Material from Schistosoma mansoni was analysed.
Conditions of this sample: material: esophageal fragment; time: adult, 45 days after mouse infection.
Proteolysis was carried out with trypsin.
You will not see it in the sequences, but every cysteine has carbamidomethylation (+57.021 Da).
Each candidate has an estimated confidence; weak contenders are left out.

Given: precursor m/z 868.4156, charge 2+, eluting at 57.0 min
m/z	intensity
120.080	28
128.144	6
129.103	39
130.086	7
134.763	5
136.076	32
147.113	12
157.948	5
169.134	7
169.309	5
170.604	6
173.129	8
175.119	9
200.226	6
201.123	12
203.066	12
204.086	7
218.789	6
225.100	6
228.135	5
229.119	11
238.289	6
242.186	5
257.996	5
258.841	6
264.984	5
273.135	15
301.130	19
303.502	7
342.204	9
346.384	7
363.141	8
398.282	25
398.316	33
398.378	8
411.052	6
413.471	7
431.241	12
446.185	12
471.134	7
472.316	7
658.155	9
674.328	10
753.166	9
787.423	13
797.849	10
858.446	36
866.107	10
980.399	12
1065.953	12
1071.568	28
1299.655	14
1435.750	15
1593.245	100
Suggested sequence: SDSFDLNVAIQDHFK, very high
Monoisotopic mass: 1734.8213 Da
Bonds covered: 8 of 14
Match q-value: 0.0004
Protein match: DUF1681 domain-containing protein (G4V5L5)
Species: Schistosoma mansoni
Observed mass: 1734.817 Da
Ions assigned:
F immonium 120.08
y1-H2O 129.10
y1-NH3 130.09
y1 147.11
b2 203.07
y3 431.24
y5 674.33
y6 787.42
y7 858.45
y9 1071.57
y11 1299.66